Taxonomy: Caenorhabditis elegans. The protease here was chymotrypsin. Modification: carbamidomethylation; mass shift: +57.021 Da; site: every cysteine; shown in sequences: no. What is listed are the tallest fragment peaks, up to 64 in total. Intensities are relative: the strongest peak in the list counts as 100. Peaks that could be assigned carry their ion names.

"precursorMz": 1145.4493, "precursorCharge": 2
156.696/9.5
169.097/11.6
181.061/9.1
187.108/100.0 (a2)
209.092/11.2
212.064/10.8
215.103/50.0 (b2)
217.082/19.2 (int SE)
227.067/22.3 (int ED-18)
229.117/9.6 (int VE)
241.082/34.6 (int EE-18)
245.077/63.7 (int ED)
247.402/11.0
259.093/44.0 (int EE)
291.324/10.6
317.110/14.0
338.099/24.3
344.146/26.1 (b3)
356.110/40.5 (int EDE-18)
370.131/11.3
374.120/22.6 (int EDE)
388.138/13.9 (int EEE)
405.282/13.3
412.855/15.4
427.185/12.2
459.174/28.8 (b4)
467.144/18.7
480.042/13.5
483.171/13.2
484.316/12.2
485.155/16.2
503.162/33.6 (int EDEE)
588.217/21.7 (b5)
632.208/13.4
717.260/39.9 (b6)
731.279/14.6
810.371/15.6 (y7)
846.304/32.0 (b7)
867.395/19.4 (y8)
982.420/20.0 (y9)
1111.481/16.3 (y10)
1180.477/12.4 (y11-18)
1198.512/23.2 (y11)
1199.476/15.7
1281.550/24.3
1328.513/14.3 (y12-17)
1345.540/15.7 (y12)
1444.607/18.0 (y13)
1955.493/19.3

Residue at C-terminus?
Phenylalanine, F.

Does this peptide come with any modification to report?
Yes, the peptide bears oxidation on M9 and deamidation on N12.

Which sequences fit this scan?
{"DVEDEEEVM[+15.9949]SEN[+0.9840]GSNKSNNF": "98%"}